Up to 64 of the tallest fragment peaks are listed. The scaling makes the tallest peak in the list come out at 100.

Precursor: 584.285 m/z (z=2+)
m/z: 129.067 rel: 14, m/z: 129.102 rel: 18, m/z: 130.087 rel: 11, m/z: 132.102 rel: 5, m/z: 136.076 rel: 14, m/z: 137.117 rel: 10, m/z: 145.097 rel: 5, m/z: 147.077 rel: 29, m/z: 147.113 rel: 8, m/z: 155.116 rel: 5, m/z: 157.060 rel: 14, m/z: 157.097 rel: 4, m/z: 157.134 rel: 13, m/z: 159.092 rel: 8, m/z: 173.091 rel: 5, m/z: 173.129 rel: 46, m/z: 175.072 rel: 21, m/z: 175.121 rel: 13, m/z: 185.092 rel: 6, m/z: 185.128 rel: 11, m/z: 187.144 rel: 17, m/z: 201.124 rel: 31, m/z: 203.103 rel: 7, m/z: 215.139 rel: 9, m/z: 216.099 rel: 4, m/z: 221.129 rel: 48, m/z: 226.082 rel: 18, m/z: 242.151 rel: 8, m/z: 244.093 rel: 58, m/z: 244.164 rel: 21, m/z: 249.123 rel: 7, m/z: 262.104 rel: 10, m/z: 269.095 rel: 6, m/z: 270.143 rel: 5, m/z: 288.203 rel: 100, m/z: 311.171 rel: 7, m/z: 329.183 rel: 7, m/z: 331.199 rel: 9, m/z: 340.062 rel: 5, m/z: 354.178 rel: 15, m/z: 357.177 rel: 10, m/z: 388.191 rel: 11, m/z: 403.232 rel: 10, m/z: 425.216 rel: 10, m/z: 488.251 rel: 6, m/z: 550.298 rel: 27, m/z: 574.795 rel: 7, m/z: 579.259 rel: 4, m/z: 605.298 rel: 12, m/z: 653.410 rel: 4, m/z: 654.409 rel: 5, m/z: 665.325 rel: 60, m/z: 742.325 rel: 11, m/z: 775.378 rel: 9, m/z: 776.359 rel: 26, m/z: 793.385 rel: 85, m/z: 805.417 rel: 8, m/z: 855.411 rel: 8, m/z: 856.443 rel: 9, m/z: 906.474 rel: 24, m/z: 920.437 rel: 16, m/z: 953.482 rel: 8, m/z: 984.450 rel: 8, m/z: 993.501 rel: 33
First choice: SSSLQDFDIR
Est. probability: 99%
PTMs: none; Explained intensity: 61%; Bond coverage: 8 of 9; Organism: Homo sapiens; Neutral mass: 1166.555 Da; Order not shown by the fragments: none
Annotated peaks: 288.20 is y2 | 793.39 is y6 | 665.33 is y5 | 244.09 is b3-H2O | 173.13 is internal SL-CO | 993.50 is y8 | 201.12 is internal SL | 147.08 is a2 | 550.30 is y4 | 776.36 is y6-NH3 | 906.47 is y7 | 175.07 is b2 | 157.06 is b2-H2O | 175.12 is y1 | 388.19 is y6-H2O²⁺ | 357.18 is b4-H2O | 262.10 is b3 | 403.23 is y3 | 775.38 is y6-H2O | 242.15 is internal LQ | 329.18 is internal SLQ | 311.17 is internal SLQ-H2O | 488.25 is y8-H2O²⁺

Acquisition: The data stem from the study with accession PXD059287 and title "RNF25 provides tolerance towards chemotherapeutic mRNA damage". The sample was obtained from Homo sapiens. The sample: strain: HAP1; material: cells; dose: 5 µM; time: 4 hours; extract: diGly (ubiquitin remnant) peptide enrichment. Digested with trypsin. Spectra were acquired by HCD fragmentation; the instrument was Q Exactive Plus.